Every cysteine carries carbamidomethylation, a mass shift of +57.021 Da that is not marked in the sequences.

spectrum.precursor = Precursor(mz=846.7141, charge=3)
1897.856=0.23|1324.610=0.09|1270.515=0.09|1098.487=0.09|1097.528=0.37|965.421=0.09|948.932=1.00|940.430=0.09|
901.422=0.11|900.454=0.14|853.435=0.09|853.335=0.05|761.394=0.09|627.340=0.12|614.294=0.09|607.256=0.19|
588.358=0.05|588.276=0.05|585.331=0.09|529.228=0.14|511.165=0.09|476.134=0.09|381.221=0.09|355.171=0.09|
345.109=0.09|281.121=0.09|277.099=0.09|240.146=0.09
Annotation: y3 +SFK 381.221, y11 1270.515, y19 2+ 1097.528, b3 +DDN 345.109, b17 2+ 948.932, b5-H2O 511.165, b9-H2O 965.421, b17-NH3 2+ 940.430
Peptide: DDNPSLPPFERPEAEAMCTSFK
ID confidence: low, 60%
Close rivals: other [low, 40%]
Neutral mass: 2537.120 Da

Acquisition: The digest was prepared with trypsin.